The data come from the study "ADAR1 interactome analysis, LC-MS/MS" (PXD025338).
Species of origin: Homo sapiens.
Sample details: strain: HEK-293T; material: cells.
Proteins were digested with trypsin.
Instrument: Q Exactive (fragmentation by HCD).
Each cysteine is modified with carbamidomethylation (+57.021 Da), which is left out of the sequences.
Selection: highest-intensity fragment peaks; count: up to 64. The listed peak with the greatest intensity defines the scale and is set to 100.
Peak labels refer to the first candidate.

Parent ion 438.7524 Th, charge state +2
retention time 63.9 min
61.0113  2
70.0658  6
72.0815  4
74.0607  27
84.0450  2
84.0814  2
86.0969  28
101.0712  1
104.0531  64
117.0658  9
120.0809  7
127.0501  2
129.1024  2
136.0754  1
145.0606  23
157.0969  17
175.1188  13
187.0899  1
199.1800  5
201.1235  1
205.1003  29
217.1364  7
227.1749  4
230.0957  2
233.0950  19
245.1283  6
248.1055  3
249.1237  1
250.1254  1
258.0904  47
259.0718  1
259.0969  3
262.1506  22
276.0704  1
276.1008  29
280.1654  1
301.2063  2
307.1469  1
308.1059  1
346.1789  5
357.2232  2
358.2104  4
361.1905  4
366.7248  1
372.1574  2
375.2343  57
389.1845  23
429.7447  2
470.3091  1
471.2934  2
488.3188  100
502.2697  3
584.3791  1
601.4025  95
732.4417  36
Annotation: 175.1188 y1+; 262.1506 y2+; 375.2343 y3+; 488.3188 y4+; 601.4025 y5+; 301.2063 y5++; 732.4417 y6+; 366.7248 y6++; 145.0606 b1+; 276.1008 b2+; 389.1845 b3+; 502.2697 b4+; 357.2232 y3-H2O+; 358.2104 y3-NH3+; 470.3091 y4-H2O+; 471.2934 y4-NH3+; 584.3791 y5-NH3+; 258.0904 b2-H2O+; 117.0658 a1+; 248.1055 a2+; 361.1905 a3+; 429.7447 parent-H2O++; 199.1800 internal LL-CO; 201.1235 internal LS; 227.1749 internal LL; 74.0607 imm(T); 86.0969 imm(L/I); 104.0531 imm(M)
Proposed peptide: (+43.01)-TMLLLSR, 0.90
PTMs: carbamylation on the N-terminus
Formula: C37H69N11O11S
Theoretical neutral mass: 875.4899 Da
Precursor error: +0.4 ppm
Backbone bonds with an ion: 6 of 6
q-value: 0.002
Source protein: Double-stranded RNA-specific adenosine deaminase (ADAR, P55265)